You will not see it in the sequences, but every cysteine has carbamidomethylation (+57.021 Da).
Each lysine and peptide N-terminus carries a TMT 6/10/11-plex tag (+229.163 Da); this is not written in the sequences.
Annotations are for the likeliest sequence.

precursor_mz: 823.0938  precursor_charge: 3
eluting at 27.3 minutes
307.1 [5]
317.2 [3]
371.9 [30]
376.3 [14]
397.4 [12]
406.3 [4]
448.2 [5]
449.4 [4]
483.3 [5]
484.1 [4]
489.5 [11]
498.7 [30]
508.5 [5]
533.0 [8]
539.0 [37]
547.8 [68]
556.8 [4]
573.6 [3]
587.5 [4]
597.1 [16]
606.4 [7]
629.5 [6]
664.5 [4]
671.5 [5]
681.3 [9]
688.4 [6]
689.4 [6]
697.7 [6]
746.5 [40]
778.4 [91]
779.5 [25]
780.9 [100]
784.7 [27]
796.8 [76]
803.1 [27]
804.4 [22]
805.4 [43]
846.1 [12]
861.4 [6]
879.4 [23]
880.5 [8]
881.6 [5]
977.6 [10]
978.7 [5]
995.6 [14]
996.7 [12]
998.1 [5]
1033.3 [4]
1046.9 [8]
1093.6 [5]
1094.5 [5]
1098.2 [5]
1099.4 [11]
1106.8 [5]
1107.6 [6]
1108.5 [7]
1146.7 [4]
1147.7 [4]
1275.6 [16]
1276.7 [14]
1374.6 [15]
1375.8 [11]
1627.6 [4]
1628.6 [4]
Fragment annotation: 376.3 (y1 +K); 371.9 (y4 2+ +PLR); 1093.6 (y7 +PSS[Phospho]); 597.1 (y8 2+ +V); 746.5 (y11 2+ +GLE); 317.2 (b1 +S); 448.2 (b2 +M); 606.4 (b4 +GT); 778.4 (b6 +GD); 879.4 (b7 +T); 1033.3 (b9 +PG); 1146.7 (b10 +L); 1275.6 (b11 +E); 1374.6 (b12 +V); 1046.9 (b18 2+); 406.3 (y5-H3PO4 2+); 995.6 (y7-H3PO4); 697.7 (y11-H3PO4 2+); 796.8 (y13-H3PO4 2+); 861.4 (b7-H2O); 508.5 (b9-H2O 2+); 629.5 (b11-H2O 2+); 498.7 (y7-H3PO4 2+ or y6 2+); 547.8 (y8-H3PO4 2+ or y7 2+); 779.5 (b6 13C); 880.5 (b7 13C); 1276.7 (b11 13C); 1375.8 (b12 13C)
Candidates: {"SMGTGDTPGLEVPSS[Phospho]PLRK": "probable, 95%"}
Monoisotopic mass: 2466.2595 Da; Mass error: +0.0 ppm; Bonds covered: 12 of 18; From protein: Zinc finger C3HC-type protein 1 (ZC3HC1, Q86WB0); Position in protein: 381-399; Measured neutral mass: 2466.260 Da; Stretches of unproven order: G3-T4, G5-D6, P13-S15, P16-R18

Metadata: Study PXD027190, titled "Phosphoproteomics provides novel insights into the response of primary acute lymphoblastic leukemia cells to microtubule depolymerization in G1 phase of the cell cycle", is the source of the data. The material is from Homo sapiens. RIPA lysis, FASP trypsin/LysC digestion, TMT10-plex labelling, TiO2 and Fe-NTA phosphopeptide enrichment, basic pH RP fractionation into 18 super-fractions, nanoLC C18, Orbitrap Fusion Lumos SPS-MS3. Sample details: strain: ALL-5 primary acute lymphoblastic leukemia cells; material: cells (G1 phase, elutriated); health: acute lymphoblastic leukemia; medium: Iscove's Modified Dulbecco's Medium with supplements; extract: phosphopeptide enriched (TiO2 and Fe-NTA). Proteins were digested with trypsin. Instrument = Orbitrap Fusion Lumos. Fragment tolerance: 0.5 m/z.